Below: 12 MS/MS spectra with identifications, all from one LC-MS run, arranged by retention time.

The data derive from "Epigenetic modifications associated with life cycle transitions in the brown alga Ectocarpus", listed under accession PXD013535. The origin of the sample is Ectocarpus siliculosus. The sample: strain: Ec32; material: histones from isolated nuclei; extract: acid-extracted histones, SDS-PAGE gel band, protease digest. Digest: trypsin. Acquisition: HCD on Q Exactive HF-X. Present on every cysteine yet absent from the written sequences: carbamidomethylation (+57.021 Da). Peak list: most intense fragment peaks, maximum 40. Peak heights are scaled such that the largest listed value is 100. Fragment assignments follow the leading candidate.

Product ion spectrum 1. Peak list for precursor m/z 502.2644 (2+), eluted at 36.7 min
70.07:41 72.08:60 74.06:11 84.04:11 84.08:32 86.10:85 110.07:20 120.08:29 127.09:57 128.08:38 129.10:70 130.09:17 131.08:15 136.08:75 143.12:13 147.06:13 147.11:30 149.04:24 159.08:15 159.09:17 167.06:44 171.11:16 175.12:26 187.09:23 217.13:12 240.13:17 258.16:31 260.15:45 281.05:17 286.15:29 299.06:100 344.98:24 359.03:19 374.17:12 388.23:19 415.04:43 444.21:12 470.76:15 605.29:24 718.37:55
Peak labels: 72.08 Imm-V | 74.06 Imm-T | 84.04 Imm-Q-17 | 84.08 Imm-K-17 | 86.10 Imm-L/I | 129.10 y1-18 | 130.09 y1-17 | 147.11 y1 | 159.09 Imm-W | 258.16 a2 | 286.15 b2 | 444.21 y7-17(2+) | 605.29 y5 | 718.37 y6
Top candidate: VWIDQNTK (90%)
Error: +0.8 ppm | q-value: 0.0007 | From protein: Succinate--CoA ligase [ADP-forming] subunit alpha, mitochondrial (SUCA, D7FJ40) | Taxon: Ectocarpus siliculosus | Neutral mass: 1002.514 Da

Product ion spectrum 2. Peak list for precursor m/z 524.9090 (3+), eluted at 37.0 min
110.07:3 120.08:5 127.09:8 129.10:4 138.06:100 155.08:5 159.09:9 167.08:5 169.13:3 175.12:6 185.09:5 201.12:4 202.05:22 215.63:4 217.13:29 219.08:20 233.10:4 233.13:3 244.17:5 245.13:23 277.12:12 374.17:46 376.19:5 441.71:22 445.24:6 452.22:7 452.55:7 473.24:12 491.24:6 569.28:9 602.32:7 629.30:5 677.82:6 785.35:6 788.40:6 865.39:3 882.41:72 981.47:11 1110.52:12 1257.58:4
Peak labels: 110.07 Imm-H | 120.08 Imm-F | 155.08 b2-64 | 175.12 y1 | 219.08 b2 | 374.17 internal PFE | 376.19 internal FEV | 441.71 y7(2+) | 452.22 y11(3+) | 452.55 y11(3+)+i | 473.24 internal PFEV | 491.24 y8(2+) | 569.28 y4 | 629.30 y10(2+) | 677.82 y11(2+) | 785.35 y6 | 865.39 y7-17 | 882.41 y7 | 981.47 y8 | 1110.52 y9 | 1257.58 y10
Top candidate: AM(ox)PFEVPSEHQER (99%)
Error: +0.8 ppm | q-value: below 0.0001 | From protein: Cytochrome c oxidase subunit Vb (COX5b, D8LFS3) | Taxon: Ectocarpus siliculosus | Neutral mass: 1571.705 Da

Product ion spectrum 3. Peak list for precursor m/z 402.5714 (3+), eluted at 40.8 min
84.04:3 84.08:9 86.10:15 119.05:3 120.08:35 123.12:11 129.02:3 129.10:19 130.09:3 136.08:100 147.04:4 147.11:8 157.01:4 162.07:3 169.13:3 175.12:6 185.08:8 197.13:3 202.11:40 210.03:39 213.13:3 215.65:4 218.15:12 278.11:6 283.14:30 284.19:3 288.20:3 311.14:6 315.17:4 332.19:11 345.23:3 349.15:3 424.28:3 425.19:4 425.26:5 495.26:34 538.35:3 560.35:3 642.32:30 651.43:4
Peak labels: 84.08 Imm-K-17 | 86.10 Imm-L/I | 175.12 y1 | 213.13 y3(2+) | 288.20 y2 | 424.28 y7(2+) | 425.26 y3 | 538.35 y4 | 651.43 y5
Top candidate: DDKPVLLHIR (90%)
Error: -0.4 ppm | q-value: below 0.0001 | From protein: 1-deoxy-D-xylulose-5-phosphate synthase (DXS, D7G8U2) | Taxon: Ectocarpus siliculosus | Neutral mass: 1204.692 Da

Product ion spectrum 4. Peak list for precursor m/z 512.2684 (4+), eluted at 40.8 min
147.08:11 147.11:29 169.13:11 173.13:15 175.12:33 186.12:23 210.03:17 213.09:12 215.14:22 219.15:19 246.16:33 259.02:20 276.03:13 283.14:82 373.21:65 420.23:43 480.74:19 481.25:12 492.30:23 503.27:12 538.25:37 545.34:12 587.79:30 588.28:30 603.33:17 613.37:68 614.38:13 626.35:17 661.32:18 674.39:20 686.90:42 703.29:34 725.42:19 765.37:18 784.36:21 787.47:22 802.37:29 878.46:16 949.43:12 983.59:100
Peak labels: 147.11 y1 | 215.14 b2 | 373.21 y3 | 480.74 y9(2+) | 538.25 y10(2+) | 587.79 y11(2+) | 626.35 b6 | 661.32 y12(2+) | 725.42 b7
Top candidate: LTKAPDVFVDGTTRGDPEK (90%)
Error: +0.8 ppm | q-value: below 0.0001 | From protein: RHD3b, RHD3/Sey1 family GTPase involved in the ER-to-Golgi traffic (RHD3b, D7FSH8) | Taxon: Ectocarpus siliculosus | Neutral mass: 2045.044 Da

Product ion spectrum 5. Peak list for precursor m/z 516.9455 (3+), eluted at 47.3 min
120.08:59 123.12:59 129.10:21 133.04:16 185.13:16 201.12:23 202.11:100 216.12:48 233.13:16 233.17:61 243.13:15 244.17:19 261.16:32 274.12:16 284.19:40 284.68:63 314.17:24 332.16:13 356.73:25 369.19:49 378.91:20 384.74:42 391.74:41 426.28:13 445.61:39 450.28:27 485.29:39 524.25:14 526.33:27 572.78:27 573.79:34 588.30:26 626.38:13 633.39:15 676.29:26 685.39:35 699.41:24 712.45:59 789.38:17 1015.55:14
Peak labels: 120.08 Imm-F | 129.10 y1-18 | 133.04 Imm-C(cam) | 233.17 a2 | 261.16 b2 | 356.73 y6(2+) | 588.30 y10(2+) | 712.45 y6 | 1015.55 y9
Top candidate: LFICSTDPALQRK (90%)
Error: +1.1 ppm | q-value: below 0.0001 | From protein: Mannitol 1-phosphate dehydrogenase (MPDH1, D7FMJ8) | Taxon: Ectocarpus siliculosus | Neutral mass: 1547.815 Da

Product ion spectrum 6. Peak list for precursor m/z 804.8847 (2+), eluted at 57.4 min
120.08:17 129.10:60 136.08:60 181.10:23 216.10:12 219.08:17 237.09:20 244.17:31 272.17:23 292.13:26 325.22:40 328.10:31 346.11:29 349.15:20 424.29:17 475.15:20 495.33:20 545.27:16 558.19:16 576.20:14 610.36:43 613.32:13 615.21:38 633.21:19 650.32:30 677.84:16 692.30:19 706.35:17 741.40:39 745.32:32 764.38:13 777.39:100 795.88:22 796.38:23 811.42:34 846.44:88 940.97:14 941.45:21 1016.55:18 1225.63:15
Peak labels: 216.10 b2 | 219.08 y2-18 | 237.09 y2 | 325.22 internal PVK | 346.11 b3-17 | 424.29 internal PVKV | 475.15 b4-17 | 495.33 internal PVKVA | 576.20 b5-17 | 610.36 internal PVKVAD | 633.21 b6-17 | 650.32 y6 | 677.84 b13-18(2+) | 745.32 b7-18 | 795.88 parent-18(2+) | 796.38 parent-17(2+) | 846.44 y8 | 941.45 b9-18 | 1016.55 y10
Top candidate: QSM(ox)ETGLPVKVADMS (90%)
Error: +0.8 ppm | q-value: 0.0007 | From protein: Inositol 2-dehydrogenase (Esi_0022_0162, D8LIK6) | Taxon: Ectocarpus siliculosus | Neutral mass: 1607.755 Da

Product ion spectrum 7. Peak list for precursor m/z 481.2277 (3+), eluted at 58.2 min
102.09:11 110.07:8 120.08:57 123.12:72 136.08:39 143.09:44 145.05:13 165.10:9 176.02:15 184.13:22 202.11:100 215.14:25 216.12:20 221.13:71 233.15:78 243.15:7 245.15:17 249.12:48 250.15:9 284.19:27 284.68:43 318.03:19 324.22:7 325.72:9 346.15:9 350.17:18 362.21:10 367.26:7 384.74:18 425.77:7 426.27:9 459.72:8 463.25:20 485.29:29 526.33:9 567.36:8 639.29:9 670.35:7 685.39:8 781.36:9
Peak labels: 110.07 Imm-H | 120.08 Imm-F | 459.72 b8(2+) | 639.29 y5 | 781.36 y7
Top candidate: FQFTHAADFMAR (90%)
Error: +0.3 ppm | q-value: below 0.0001 | From protein: Mercuric reductase A (Esi_0098_0083, D7G9I3) | Taxon: Ectocarpus siliculosus | Neutral mass: 1440.661 Da

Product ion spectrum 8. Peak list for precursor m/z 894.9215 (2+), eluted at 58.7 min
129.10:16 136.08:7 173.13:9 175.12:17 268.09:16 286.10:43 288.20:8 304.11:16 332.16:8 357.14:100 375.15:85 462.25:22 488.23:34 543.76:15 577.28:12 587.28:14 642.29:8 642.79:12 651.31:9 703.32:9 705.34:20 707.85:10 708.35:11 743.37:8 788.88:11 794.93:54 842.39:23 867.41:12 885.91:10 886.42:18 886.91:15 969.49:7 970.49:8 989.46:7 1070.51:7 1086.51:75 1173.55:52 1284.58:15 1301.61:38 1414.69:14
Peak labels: 286.10 b3-18 | 304.11 b3 | 332.16 internal SPF | 357.14 b4-18 | 375.15 b4 | 462.25 y3 | 488.23 b5 | 543.76 y8(2+) | 577.28 y4 | 587.28 y9(2+) | 642.29 y10-18(2+) | 642.79 y10-17(2+) | 651.31 y10(2+) | 703.32 b7 | 705.34 y5 | 707.85 y11(2+) | 708.35 y11(2+)+i | 743.37 y12(2+) | 842.39 y6 | 885.91 parent-18(2+) | 886.42 parent-18(2+)+i | 989.46 y7 | 1086.51 y8 | 1173.55 y9 | 1284.58 y10-17 | 1301.61 y10 | 1414.69 y11
Top candidate: (ac)-SSSAIQSPFHQDCLR(me) (90%); alternatively (ac)-SSSAIQSPFHQD(me)CLR (5%)
Error: +1.3 ppm | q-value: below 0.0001 | From protein: 2,4-dienoyl-CoA reductase [(3E)-enoyl-CoA-producing] (DECR, D8LGG4) | Taxon: Ectocarpus siliculosus | Neutral mass: 1787.828 Da

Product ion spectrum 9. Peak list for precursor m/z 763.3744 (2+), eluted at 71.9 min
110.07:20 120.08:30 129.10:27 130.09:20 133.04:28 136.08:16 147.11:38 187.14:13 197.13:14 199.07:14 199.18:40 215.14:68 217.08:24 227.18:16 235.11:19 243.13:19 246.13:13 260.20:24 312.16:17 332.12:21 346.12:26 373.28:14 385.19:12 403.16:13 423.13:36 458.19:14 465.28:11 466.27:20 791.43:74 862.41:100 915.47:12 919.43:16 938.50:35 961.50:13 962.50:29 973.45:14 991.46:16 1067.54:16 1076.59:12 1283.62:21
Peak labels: 120.08 Imm-F | 129.10 y1-18 | 130.09 y1-17 | 147.11 y1 | 215.14 a2 | 243.13 b2 | 312.16 b3-18 | 346.12 internal SEE | 466.27 y4 | 791.43 y7 | 938.50 y8 | 1067.54 y9 | 1283.62 y11
Top candidate: ELSEEFPEVTFAK (99%)
Error: -0.4 ppm | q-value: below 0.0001 | From protein: thioredoxin-dependent peroxiredoxin (PRX2, D7G6K3) | Taxon: Ectocarpus siliculosus | Neutral mass: 1524.734 Da

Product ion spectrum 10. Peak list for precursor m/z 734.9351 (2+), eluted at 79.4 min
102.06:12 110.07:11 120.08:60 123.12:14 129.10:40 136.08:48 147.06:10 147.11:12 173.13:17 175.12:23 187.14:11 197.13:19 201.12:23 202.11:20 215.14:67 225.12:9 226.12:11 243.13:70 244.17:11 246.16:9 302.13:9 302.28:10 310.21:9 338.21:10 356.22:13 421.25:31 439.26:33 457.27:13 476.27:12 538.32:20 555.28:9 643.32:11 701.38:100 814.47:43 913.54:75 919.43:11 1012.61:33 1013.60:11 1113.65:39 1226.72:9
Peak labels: 102.06 a1 | 129.10 y1-18 | 147.11 y1 | 173.13 internal TV-28 | 201.12 internal TV | 215.14 a2 | 225.12 b2-18 | 226.12 internal PQ | 243.13 b2 | 310.21 internal VLP | 338.21 b3-18 | 356.22 b3 | 439.26 b4-18 | 457.27 b4 | 476.27 y4 | 538.32 b5-18 | 555.28 internal PQSLE | 701.38 y6 | 814.47 y7 | 913.54 y8 | 1012.61 y9 | 1113.65 y10 | 1226.72 y11
Top candidate: ELLTVVLPQSLEK (99%)
Error: +0.5 ppm | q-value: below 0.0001 | From protein: DNA recombination-mediator protein A (Esi_0031_0116, D8LKY0) | Taxon: Ectocarpus siliculosus | Neutral mass: 1467.856 Da

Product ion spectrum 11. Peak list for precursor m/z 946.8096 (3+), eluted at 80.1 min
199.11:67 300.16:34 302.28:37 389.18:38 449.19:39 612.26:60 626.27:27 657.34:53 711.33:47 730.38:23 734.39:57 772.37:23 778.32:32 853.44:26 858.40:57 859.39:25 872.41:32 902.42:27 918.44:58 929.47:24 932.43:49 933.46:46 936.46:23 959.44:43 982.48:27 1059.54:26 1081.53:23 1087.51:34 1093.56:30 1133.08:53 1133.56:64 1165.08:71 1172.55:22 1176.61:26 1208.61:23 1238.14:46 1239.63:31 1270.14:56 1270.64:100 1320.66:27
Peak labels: 199.11 b2 | 300.16 b3 | 734.39 y6 | 982.48 y8 | 1081.53 y9 | 1133.08 y20-64(2+) | 1165.08 y20(2+) | 1238.14 y22-64(2+) | 1270.14 y22(2+) | 1270.64 y22(2+)+i | 1320.66 y23(2+)
Top candidate: TPTPLPDALRGEQYAFVTM(ox)PVSEFR (90%)
Error: +0.4 ppm | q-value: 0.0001 | From protein: DUF1092 family protein (Esi_0008_0228, D7G764) | Taxon: Ectocarpus siliculosus | Neutral mass: 2837.407 Da

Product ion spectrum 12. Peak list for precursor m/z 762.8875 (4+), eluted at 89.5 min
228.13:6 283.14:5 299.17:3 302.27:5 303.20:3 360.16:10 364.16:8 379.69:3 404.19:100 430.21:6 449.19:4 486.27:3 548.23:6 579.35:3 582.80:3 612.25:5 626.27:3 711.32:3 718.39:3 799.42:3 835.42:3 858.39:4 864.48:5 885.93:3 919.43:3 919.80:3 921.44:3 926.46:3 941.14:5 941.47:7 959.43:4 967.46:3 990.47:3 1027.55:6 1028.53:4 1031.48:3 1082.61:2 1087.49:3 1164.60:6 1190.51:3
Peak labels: 228.13 b2 | 299.17 b3 | 303.20 y3 | 579.35 y5 | 582.80 y10(2+) | 718.39 y13(2+) | 864.48 y8 | 941.14 y25(3+) | 1027.55 y9 | 1164.60 y10
Top candidate: NIANQFM(ox)HNDVSILASLHYAVDYLGVK (90%)
Error: +1.1 ppm | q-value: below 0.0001 | From protein: carbonic anhydrase (Esi_0368_0022, D8LLJ1) | Taxon: Ectocarpus siliculosus | Neutral mass: 3047.521 Da